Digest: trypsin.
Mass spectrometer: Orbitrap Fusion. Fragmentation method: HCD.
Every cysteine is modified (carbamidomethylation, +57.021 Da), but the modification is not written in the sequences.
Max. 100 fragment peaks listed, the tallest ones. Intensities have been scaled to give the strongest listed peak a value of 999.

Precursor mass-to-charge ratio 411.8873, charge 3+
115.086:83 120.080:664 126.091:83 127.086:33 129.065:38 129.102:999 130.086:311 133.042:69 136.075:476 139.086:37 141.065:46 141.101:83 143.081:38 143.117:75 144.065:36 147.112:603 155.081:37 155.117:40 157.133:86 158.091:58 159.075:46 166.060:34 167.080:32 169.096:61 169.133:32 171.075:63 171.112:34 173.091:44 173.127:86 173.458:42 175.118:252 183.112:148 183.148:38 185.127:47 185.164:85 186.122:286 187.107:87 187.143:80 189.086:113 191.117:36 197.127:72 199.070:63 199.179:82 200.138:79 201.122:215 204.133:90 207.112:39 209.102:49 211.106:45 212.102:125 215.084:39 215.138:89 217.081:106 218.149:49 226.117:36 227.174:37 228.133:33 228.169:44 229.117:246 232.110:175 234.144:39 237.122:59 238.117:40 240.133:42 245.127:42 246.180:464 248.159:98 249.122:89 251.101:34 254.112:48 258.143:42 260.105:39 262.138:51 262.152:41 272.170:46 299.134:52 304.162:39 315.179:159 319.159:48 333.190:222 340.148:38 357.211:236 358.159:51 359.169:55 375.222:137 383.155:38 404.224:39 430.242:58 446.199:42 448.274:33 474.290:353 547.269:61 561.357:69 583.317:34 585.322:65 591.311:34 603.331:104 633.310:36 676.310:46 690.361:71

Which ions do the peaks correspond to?
120.080 (immonium F); 129.102 (y1-18); 130.086 (y1-17); 147.112 (y1); 158.091 (b3-18^2); 169.096 (b2-17); 186.122 (b2); 207.112 (b4-17^2); 228.169 (y2-18); 246.180 (y2); 299.134 (internal PNS); 315.179 (b3-18); 333.190 (b3); 340.148 (internal EVE-18); 357.211 (y3-18); 358.159 (internal EVE); 359.169 (internal FPN); 375.222 (y3); 430.242 (b4); 446.199 (internal FPNS); 474.290 (y4); 585.322 (y5-18); 603.331 (y5); 690.361 (y6)

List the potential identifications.
GKFPNSEVEVK
Confidence: 0.99

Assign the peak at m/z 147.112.
Assignment for m/z 147.112: y1, i.e. the last residue (K), charge 1+.

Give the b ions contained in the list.
b2, b3 and b4.

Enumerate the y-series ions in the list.
y1, y2, y3, y4, y5 and y6.

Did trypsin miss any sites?
It contains 1, located after K2.